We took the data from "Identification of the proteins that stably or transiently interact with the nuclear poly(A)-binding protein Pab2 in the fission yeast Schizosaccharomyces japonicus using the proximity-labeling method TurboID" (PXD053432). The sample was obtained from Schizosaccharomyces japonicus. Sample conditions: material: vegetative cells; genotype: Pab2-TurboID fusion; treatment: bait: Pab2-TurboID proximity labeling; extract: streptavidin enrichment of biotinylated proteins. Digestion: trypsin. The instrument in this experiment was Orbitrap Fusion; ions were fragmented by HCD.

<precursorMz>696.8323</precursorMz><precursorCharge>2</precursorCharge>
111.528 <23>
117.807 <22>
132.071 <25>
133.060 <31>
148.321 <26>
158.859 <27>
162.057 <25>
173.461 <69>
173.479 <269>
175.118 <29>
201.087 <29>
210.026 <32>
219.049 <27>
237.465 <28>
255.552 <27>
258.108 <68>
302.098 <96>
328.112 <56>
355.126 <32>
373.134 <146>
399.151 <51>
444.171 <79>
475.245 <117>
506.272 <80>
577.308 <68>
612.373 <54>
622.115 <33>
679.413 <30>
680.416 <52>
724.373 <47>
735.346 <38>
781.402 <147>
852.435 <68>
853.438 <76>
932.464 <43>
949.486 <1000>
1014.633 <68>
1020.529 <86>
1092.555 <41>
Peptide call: DGEAAPAGFAPSFR
Confidence in the match: very high, 99%
Other possibilities: -
Theoretical neutral mass: 1391.6470 Da; Error: +2.2 ppm; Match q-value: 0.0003
Fragment ions: y1 = 175.118 | y4 = 506.272 | y5 = 577.308 | y6 = 724.373 | y7 = 781.402 | y8 = 852.435 | y9 = 949.486 | y9^2+ = 475.245 | y10 = 1020.529 | b3 = 302.098 | b4 = 373.134 | b5 = 444.171 | y9-NH3 = 932.464 | b4-H2O = 355.126 | internal-EA = 201.087 | internal-GEA = 258.108